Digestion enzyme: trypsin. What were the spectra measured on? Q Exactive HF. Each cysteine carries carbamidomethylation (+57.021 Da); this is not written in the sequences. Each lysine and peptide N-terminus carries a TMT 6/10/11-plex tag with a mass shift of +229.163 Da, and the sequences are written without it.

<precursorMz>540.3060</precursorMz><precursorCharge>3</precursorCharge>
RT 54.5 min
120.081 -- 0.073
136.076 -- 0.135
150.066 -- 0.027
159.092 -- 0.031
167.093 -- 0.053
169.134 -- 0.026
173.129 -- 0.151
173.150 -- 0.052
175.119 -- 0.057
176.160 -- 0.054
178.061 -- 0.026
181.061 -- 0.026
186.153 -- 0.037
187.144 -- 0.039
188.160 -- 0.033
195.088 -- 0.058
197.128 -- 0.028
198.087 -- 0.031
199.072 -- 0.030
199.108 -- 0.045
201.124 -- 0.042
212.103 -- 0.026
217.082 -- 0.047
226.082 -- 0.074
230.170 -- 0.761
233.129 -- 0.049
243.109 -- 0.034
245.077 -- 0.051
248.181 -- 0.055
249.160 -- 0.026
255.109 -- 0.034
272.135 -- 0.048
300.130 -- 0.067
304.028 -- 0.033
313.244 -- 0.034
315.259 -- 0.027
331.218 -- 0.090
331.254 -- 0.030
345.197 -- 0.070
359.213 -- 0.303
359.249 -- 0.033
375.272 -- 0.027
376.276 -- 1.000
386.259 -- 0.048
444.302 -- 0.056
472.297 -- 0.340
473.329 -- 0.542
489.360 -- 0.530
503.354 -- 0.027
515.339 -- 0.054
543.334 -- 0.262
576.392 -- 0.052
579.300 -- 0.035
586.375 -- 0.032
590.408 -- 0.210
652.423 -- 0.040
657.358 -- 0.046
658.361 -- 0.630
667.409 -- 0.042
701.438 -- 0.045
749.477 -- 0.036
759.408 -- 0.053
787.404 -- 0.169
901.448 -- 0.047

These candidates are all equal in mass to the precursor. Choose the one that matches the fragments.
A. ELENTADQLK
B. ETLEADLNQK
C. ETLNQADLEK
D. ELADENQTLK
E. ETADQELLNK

(D)
b and y ions matched in the spectrum: 4 for A, 2 for B, 2 for C, 9 for D and 2 for E.

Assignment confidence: near certain
What each peak is:
217.082 → int. DE-CO
230.170 → whole tag
243.109 → int. NQ
245.077 → int. DE
331.218 → a1
359.213 → b1
359.249 → y1-NH3
376.276 → y1
444.302 → a2
472.297 → b2
489.360 → y2
515.339 → a3
543.334 → b3
590.408 → y3
658.361 → b4
701.438 → y4-NH3
759.408 → a5
787.404 → b5
901.448 → b6